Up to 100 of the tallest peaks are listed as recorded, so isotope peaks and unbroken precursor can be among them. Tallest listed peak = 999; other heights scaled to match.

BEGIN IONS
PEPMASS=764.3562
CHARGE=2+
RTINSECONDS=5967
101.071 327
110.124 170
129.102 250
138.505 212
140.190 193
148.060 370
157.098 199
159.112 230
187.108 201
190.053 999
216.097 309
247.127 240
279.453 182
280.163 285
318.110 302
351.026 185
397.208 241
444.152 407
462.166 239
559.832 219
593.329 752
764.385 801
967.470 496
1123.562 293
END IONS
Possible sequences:
- (+42.01)-M(+15.99)QSGVDTSAPVYSK, very high
PTMs: acetylation on the N-terminus and oxidation on M1; Chemical formula: C64H102N16O25S; Monoisotopic mass: 1526.6923 Da; Mass error: +3.6 ppm; Stretches of unproven order: D6-A9, P10-V11, Y12-K14
Peak identities:
y3 +YSK 397.208
y5 +PV 593.329
y9 967.470
y11 +GV 1123.562
b1 +(+42.01)-M(+15.99) 190.053
b2 +Q 318.110
b4 +SG 462.166
y1-H2O 129.102
b4-H2O 444.152
int. GV 157.098
int. QS 216.097
imm. Q 101.071

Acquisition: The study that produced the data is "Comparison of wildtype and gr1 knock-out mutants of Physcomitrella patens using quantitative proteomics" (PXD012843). Species sampled: Physcomitrium patens. The sample: material: protonema; treatment: high light; time: 1 h; mixed genotypes: wild type background (plastid roGFP2 sensor line) and gr1 knockout. Protease: trypsin. Mass spectrometer: Q Exactive. Fragmentation method: HCD.